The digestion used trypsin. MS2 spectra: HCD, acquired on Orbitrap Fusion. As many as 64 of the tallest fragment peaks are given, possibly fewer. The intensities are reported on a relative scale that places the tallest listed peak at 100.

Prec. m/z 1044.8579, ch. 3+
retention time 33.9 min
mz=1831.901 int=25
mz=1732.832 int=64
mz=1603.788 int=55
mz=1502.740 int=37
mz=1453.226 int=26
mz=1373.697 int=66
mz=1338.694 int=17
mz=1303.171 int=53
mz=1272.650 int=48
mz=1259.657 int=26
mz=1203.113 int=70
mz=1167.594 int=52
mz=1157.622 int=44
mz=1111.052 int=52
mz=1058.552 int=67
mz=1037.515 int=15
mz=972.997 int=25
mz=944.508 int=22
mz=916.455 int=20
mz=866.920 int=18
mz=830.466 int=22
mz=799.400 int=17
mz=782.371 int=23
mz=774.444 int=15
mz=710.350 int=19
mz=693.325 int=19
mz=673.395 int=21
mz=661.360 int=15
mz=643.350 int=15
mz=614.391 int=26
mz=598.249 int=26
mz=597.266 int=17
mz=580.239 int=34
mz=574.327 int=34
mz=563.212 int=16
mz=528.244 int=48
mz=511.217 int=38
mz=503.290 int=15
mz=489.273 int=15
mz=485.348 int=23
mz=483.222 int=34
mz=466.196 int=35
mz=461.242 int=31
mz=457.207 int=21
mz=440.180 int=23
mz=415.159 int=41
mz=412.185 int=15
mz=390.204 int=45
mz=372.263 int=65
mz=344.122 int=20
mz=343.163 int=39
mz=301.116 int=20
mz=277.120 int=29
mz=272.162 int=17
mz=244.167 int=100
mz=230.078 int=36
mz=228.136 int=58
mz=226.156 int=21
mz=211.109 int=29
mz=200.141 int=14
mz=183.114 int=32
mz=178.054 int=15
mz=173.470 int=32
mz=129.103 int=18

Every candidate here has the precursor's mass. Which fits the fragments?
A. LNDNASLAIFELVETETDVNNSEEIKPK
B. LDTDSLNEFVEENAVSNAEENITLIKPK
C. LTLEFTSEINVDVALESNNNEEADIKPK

LNDNASLAIFELVETETDVNNSEEIKPK, candidate A. Matched b and y fragment ions: 30 for A, 3 for B and 3 for C.

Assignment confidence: confident, 99%
Identified fragments: y1-H2O+ 129.103, a2+ 200.141, b2-NH3+ 211.109, y2-H2O+ 226.156, b2+ 228.136, int. ND 230.078, y2+ 244.167, int. ASL 272.162, int. FE 277.120, int. DNA 301.116, b3+ 343.163, int. NDN 344.122, y3+ 372.263, int. IFE 390.204, int. NDNA 415.159, b4-NH3+ 440.180, b4+ 457.207, int. AIFE 461.242, y4+ 485.348, int. FELV 489.273, int. IFEL 503.290, b5-NH3+ 511.217, b5+ 528.244, b6-H2O+ 597.266, b6-NH3+ 598.249, y5+ 614.391, b7-H2O+ 710.350, b8-NH3+ 782.371, b8+ 799.400, y7+ 830.466, y15++ 866.920, y16++ 916.455, y8+ 944.508, y17++ 972.997, y18++ 1037.515, y9+ 1058.552, y19++ 1111.052, y10+ 1157.622, y20++ 1167.594, y21++ 1203.113, y22++ 1259.657, y11+ 1272.650, y23++ 1303.171, y24++ 1338.694, y12+ 1373.697, y26++ 1453.226, y13+ 1502.740, y14+ 1603.788, y15+ 1732.832, y16+ 1831.901